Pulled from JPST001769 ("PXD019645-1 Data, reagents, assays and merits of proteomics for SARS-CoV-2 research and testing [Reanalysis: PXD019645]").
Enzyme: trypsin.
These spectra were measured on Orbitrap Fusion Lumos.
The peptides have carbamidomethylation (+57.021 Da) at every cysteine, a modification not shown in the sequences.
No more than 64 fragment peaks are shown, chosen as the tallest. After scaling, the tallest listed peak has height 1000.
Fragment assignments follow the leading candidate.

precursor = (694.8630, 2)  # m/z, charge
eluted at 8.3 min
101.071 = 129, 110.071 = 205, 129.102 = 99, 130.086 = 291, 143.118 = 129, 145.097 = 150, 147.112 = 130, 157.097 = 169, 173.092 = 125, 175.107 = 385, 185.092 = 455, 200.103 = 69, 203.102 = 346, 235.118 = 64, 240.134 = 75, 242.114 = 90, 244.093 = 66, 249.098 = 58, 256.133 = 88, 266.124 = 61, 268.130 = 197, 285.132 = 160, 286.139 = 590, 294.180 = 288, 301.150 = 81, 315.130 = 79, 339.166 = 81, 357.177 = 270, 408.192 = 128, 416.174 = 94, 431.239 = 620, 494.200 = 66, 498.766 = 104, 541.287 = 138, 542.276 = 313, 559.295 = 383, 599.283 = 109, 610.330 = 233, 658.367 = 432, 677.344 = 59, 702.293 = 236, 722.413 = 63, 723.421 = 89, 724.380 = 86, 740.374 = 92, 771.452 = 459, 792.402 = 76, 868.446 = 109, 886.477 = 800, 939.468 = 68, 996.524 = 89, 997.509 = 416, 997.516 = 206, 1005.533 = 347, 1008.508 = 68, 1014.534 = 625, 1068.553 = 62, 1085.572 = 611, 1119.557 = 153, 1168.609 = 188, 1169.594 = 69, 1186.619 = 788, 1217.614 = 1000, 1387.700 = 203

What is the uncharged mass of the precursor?
The expression (m/z − 1.00728) × 2 evaluates to 1387.711 Da.

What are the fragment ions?
imm(Q) = 101.07 | imm(H) = 110.07 | y1-H2O = 129.10 | y1-NH3 = 130.09 | int. TA-CO = 145.10 | y1 = 147.11 | int. TA = 173.09 | a2 = 175.11 | b2-H2O = 185.09 | int. AQ = 200.10 | b2 = 203.10 | int. QD = 244.09 | int. QH = 266.12 | int. HF = 285.13 | b3-H2O = 286.14 | y2 = 294.18 | int. TAQ = 301.15 | int. AQD = 315.13 | b4-H2O = 357.18 | int. TAQD = 416.17 | y3 = 431.24 | y8-H2O++ = 498.77 | y4-H2O = 541.29 | y4-NH3 = 542.28 | y4 = 559.30 | y5 = 658.37 | y6 = 771.45 | y7 = 886.48 | y8-H2O = 996.52 | y8-NH3 = 997.51 | y8 = 1014.53 | y9-NH3 = 1068.55 | y9 = 1085.57 | y10-H2O = 1168.61 | y10-NH3 = 1169.59 | y10 = 1186.62

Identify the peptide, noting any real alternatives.
TTTAQDLVQHFK - almost certain

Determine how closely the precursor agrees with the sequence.
+1.3 ppm, based on a calculated m/z of 694.8621.